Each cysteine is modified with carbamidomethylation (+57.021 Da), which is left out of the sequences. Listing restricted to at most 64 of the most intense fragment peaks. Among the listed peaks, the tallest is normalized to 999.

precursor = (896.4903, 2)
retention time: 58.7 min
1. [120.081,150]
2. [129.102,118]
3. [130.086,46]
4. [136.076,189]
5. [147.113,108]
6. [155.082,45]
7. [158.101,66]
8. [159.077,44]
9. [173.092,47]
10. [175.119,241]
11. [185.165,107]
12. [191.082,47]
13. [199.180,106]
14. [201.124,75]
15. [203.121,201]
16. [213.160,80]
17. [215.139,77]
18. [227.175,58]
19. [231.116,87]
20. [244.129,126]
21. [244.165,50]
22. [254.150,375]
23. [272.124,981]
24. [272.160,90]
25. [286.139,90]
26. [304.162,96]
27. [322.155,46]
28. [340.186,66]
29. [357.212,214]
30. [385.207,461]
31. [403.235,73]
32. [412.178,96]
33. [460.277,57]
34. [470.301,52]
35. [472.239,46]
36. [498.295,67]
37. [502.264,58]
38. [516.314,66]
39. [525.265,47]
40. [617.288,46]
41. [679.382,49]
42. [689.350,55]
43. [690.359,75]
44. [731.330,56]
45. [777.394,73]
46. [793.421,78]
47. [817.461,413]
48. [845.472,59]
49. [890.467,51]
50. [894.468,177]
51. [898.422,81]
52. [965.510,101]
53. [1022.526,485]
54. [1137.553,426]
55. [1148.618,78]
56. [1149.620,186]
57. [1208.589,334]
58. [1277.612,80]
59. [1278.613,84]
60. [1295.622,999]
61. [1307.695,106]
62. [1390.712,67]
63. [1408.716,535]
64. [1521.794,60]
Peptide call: ATVITGTPSYELVIAEK [0.90]
Formula: C81H134N18O27; Monoisotopic mass: 1790.9666 Da; Precursor error: -0.3 ppm; Bond coverage: 5 of 16; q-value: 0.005; Measured neutral mass: 1790.966 Da
What each peak is:
1. [120.081,150] = unknown
2. [129.102,118] = y1-H2O+
3. [130.086,46] = y1-NH3+
4. [136.076,189] = immonium Y
5. [147.113,108] = y1+
6. [155.082,45] = b2-H2O+
7. [158.101,66] = unknown
8. [159.077,44] = unknown
9. [173.092,47] = b2+
10. [175.119,241] = unknown
11. [185.165,107] = unknown
12. [191.082,47] = unknown
13. [199.180,106] = unknown
14. [201.124,75] = unknown
15. [203.121,201] = unknown
16. [213.160,80] = unknown
17. [215.139,77] = unknown
18. [227.175,58] = unknown
19. [231.116,87] = unknown
20. [244.129,126] = unknown
21. [244.165,50] = a3+
22. [254.150,375] = b3-H2O+
23. [272.124,981] = unknown
24. [272.160,90] = b3+
25. [286.139,90] = unknown
26. [304.162,96] = unknown
27. [322.155,46] = unknown
28. [340.186,66] = unknown
29. [357.212,214] = unknown
30. [385.207,461] = unknown
31. [403.235,73] = unknown
32. [412.178,96] = unknown
33. [460.277,57] = y4+
34. [470.301,52] = unknown
35. [472.239,46] = unknown
36. [498.295,67] = unknown
37. [502.264,58] = unknown
38. [516.314,66] = unknown
39. [525.265,47] = unknown
40. [617.288,46] = unknown
41. [679.382,49] = unknown
42. [689.350,55] = unknown
43. [690.359,75] = unknown
44. [731.330,56] = unknown
45. [777.394,73] = unknown
46. [793.421,78] = unknown
47. [817.461,413] = unknown
48. [845.472,59] = unknown
49. [890.467,51] = unknown
50. [894.468,177] = unknown
51. [898.422,81] = unknown
52. [965.510,101] = unknown
53. [1022.526,485] = unknown
54. [1137.553,426] = unknown
55. [1148.618,78] = y10+
56. [1149.620,186] = unknown
57. [1208.589,334] = unknown
58. [1277.612,80] = unknown
59. [1278.613,84] = unknown
60. [1295.622,999] = unknown
61. [1307.695,106] = unknown
62. [1390.712,67] = y13-NH3+
63. [1408.716,535] = unknown
64. [1521.794,60] = unknown

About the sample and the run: Sample details: organism: Metallosphaera javensis; material: whole cells; treatment: none (host monoculture). For digestion, trypsin was used. Instrument: Orbitrap Exploris 480; fragmentation: HCD.